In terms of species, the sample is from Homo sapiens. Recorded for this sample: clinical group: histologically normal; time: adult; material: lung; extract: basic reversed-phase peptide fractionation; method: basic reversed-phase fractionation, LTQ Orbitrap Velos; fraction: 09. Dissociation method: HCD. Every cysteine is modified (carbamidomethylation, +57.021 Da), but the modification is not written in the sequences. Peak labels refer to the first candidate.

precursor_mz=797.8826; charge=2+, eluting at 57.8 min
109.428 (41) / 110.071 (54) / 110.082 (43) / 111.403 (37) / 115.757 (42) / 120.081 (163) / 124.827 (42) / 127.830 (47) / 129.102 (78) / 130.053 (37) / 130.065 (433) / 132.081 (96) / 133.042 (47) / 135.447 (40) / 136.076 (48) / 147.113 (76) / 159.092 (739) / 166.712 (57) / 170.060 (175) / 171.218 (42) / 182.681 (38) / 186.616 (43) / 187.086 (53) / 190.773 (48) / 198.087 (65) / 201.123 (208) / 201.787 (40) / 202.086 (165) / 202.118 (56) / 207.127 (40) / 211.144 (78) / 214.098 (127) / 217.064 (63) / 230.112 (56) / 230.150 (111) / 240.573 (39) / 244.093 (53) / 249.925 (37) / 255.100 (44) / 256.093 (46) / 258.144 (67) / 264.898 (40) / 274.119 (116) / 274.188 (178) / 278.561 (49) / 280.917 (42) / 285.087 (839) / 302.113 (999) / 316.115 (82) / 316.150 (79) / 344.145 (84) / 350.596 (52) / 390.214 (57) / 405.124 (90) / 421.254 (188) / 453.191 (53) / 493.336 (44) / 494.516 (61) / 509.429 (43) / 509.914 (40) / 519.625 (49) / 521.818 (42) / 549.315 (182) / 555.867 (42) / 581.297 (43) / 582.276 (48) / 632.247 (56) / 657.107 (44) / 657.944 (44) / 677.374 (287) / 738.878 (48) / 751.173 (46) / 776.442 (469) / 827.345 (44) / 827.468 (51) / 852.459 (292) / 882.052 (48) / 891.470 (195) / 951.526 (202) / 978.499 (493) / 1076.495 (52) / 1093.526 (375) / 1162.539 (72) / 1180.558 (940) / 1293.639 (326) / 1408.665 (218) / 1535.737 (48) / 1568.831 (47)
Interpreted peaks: y2 +RV = 274.188, y3 +F = 421.254, y4 +Q = 549.315, y5 +Q = 677.374, y6 +V = 776.442, y7 +D = 891.470, y8 +S = 978.499, y9 +D = 1093.526, y10 +S = 1180.558, y11 +I = 1293.639, y12 +D = 1408.665, b2 +WD = 302.113, y9-17 = 1076.495, y10-18 = 1162.539, y10-17^2 = 582.276, a2 = 274.119, IS internal = 201.123, DIS internal = 316.150, SDSD internal = 405.124, imm(F) = 120.081, imm(W) = 159.092
Sequence: WDISDSDVQQFRV
Probability: 99%
Modified residues: none; Chemical formula: C70H103N19O24; Monoisotopic mass: 1593.7423 Da; Precursor mass error: +5.2 ppm; Explained intensity: 55%; Precursor neutral mass: 1593.751 Da; Residues whose order the peaks leave open: R12-V13